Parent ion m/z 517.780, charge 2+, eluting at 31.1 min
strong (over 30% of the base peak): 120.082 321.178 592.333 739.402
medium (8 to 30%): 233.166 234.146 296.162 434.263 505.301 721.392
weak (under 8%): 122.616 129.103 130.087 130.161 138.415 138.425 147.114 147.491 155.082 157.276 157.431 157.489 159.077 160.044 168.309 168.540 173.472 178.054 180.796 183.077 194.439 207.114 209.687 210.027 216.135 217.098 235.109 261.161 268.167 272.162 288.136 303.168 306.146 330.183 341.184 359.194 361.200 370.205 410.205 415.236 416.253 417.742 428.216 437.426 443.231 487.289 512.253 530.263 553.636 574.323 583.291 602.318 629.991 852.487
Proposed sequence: [Gln->pyro-Glu]-QALFSALSSK, probability 0.99
Mods: cyclisation to pyroglutamate on the N-terminus; Intensity explained: 90%; Cleavages seen: 8 of 9; Residues whose order the peaks leave open: Q1-A2
Ion assignments: 120.082 [immonium F]; 129.103 [y1-H2O]; 130.087 [y1-NH3]; 147.114 [y1]; 155.082 [a2]; 159.077 [internal SA]; 183.077 [b2]; 207.114 [internal FS-CO]; 216.135 [y2-H2O]; 217.098 [internal FS-H2O]; 233.166 [internal LF-CO]; 234.146 [y2]; 235.109 [internal FS]; 261.161 [internal LF]; 268.167 [a3]; 272.162 [internal SAL]; 288.136 [internal FSA-H2O]; 296.162 [b3]; 303.168 [y3-H2O]; 306.146 [internal FSA]; 321.178 [y3]; 359.194 [internal SALS]; 361.200 [y7-H2O^2]; 370.205 [y7^2]; 415.236 [a4]; 416.253 [y4-H2O]; 417.742 [y8-H2O^2]; 434.263 [y4]; 443.231 [b4]; 487.289 [y5-H2O]; 505.301 [y5]; 512.253 [b5-H2O]; 530.263 [b5]; 574.323 [y6-H2O]; 583.291 [b6-H2O]; 592.333 [y6]; 721.392 [y7-H2O]; 739.402 [y7]; 852.487 [y8]

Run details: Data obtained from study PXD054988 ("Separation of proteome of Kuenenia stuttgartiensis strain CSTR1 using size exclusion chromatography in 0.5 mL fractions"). Material from Candidatus Kuenenia stuttgartensis was analysed. Recorded for this sample: run type: fraction series; strain: CSTR1; material: cell extract; extract: size exclusion fraction F4 (0.5 mL); fraction: F4. The proteins underwent trypsin digestion. Recorded with HCD fragmentation (instrument: Orbitrap Fusion).